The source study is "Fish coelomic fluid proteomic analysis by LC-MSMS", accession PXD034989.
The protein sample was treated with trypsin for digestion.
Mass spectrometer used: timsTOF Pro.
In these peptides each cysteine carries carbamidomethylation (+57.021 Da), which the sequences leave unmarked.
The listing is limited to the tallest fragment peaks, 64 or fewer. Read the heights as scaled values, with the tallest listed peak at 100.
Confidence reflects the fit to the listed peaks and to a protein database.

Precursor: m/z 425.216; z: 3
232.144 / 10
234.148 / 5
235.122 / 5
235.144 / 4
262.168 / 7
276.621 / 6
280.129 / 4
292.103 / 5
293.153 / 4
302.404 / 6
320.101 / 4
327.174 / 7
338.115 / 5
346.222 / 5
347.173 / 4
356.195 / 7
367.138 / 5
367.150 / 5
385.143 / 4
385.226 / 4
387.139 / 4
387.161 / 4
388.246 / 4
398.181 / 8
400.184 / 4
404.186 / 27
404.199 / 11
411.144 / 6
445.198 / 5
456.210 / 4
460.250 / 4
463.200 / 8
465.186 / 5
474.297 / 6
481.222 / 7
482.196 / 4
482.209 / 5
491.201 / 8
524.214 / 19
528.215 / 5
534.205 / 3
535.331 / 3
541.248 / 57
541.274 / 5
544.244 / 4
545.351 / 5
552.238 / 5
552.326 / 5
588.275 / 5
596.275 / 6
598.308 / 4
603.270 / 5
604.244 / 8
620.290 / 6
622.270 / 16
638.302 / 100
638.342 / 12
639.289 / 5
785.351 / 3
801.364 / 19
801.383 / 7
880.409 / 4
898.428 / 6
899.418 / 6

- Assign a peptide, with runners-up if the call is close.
  YVLPYPHGDGR - almost certain, 99%

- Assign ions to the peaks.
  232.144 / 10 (y2)
234.148 / 5 (n/a)
235.122 / 5 (n/a)
235.144 / 4 (a2)
262.168 / 7 (n/a)
276.621 / 6 (n/a)
280.129 / 4 (n/a)
292.103 / 5 (n/a)
293.153 / 4 (n/a)
302.404 / 6 (n/a)
320.101 / 4 (n/a)
327.174 / 7 (n/a)
338.115 / 5 (n/a)
346.222 / 5 (n/a)
347.173 / 4 (y3)
356.195 / 7 (n/a)
367.138 / 5 (internal-HGDG)
367.150 / 5 (n/a)
385.143 / 4 (n/a)
385.226 / 4 (n/a)
387.139 / 4 (n/a)
387.161 / 4 (y4-NH3)
388.246 / 4 (n/a)
398.181 / 8 (internal-YPH)
400.184 / 4 (n/a)
404.186 / 27 (y4)
404.199 / 11 (n/a)
411.144 / 6 (n/a)
445.198 / 5 (n/a)
456.210 / 4 (n/a)
460.250 / 4 (n/a)
463.200 / 8 (n/a)
465.186 / 5 (n/a)
474.297 / 6 (n/a)
481.222 / 7 (n/a)
482.196 / 4 (n/a)
482.209 / 5 (n/a)
491.201 / 8 (n/a)
524.214 / 19 (y5-NH3)
528.215 / 5 (n/a)
534.205 / 3 (n/a)
535.331 / 3 (n/a)
541.248 / 57 (y5)
541.274 / 5 (n/a)
544.244 / 4 (n/a)
545.351 / 5 (n/a)
552.238 / 5 (n/a)
552.326 / 5 (n/a)
588.275 / 5 (n/a)
596.275 / 6 (n/a)
598.308 / 4 (n/a)
603.270 / 5 (n/a)
604.244 / 8 (n/a)
620.290 / 6 (y6-H2O)
622.270 / 16 (n/a)
638.302 / 100 (y6)
638.342 / 12 (n/a)
639.289 / 5 (n/a)
785.351 / 3 (n/a)
801.364 / 19 (y7)
801.383 / 7 (n/a)
880.409 / 4 (y8-H2O)
898.428 / 6 (y8)
899.418 / 6 (n/a)

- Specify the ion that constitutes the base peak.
  The peak at m/z 638.302 comes from y6, that is, the last 6 residues (PHGDGR), charge 1+.

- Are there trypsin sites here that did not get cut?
  None present.

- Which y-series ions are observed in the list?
  y2, y3, y4, y5, y6, y7 and y8.